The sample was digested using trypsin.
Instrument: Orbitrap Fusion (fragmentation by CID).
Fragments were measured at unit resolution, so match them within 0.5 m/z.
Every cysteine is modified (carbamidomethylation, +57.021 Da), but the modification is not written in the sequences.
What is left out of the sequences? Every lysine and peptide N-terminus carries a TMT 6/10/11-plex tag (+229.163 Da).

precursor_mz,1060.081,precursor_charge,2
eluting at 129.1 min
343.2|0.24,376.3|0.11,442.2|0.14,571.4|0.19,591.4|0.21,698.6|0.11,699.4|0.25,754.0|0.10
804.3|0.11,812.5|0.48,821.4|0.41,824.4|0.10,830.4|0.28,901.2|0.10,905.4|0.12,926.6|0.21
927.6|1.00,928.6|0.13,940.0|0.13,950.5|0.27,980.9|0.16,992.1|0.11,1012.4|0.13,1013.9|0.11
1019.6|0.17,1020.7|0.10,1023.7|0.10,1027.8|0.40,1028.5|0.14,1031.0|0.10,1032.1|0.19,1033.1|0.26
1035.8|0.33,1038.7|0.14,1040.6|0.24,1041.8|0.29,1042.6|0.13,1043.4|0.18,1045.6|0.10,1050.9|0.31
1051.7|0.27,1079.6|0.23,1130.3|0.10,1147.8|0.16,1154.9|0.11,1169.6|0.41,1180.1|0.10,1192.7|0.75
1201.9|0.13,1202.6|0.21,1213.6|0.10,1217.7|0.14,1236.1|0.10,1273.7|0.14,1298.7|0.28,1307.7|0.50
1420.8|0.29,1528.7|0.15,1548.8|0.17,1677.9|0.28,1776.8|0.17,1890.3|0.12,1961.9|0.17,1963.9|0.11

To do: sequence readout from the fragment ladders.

The precursor has m/z 1060.081 and charge 2+, which gives a neutral mass of 2118.147 Da.

With water plus a proton (19.018) as the starting point, the y ladder from the C-terminus reads:
y1 376.3: +357.3 = K(+229.16)
y3 591.4: +215.1 = a gap (could be N + T, or Q + S, in either order)
y5 821.4: +230.0 = a gap (could be D + D, or E + T, or M + V, in either order)
y6 950.5: +129.1 = E
y7 1079.6: +129.1 = E
y8 1192.7: +113.1 = L/I
y9 1307.7: +115.0 = D
y10 1420.8: +113.1 = L/I
y11 1548.8: +128.0 = Q
y12 1677.9: +129.1 = E
y13 1776.8: +98.9 = V
From: last y ion; to: whole peptide (MH+); difference: 342.4 = L/I with the terminal +229.16

b-ion series, N-terminus onward, starting at 1.007 (a proton):
b1 343.2: +342.2 = L/I with the terminal +229.16
b3 571.4: +228.2 = a gap (could be D + L/I, or E + V, or M + P, or N + N, in either order)
b4 699.4: +128.0 = Q
b5 812.5: +113.1 = L/I
b6 927.6: +115.1 = D
b7 1040.6: +113.0 = L/I
b8 1169.6: +129.0 = E
b9 1298.7: +129.1 = E
b11 1528.7: +230.0 = a gap (could be D + D, or E + T, or M + V, in either order)
Beyond the last b ion, up to the whole peptide (MH+, less water): 572.4 = a stretch of undetermined residues

Putting the steps together: LVEQLDLEE(230.0 Da)(215.1 Da)K. This is not a full sequence. Read L as L or I.

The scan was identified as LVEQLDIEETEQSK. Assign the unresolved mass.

TE weighs 230.090, for the gap of 230.0.
QS weighs 215.091, for the gap of 215.1.
Its calculated mass is 2118.146 Da, and the precursor gives 2118.147.

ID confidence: 99%
Peak labels: 343.2 = b1; 376.3 = y1; 571.4 = b3; 591.4 = y3; 699.4 = b4; 812.5 = b5; 821.4 = y5; 927.6 = b6; 928.6 = b6 iso1; 950.5 = y6; 1023.7 = b7-NH3; 1040.6 = b7; 1050.9 = parent-H2O²⁺; 1079.6 = y7; 1169.6 = b8; 1192.7 = y8; 1298.7 = b9; 1307.7 = y9; 1420.8 = y10; 1528.7 = b11; 1548.8 = y11; 1677.9 = y12; 1776.8 = y13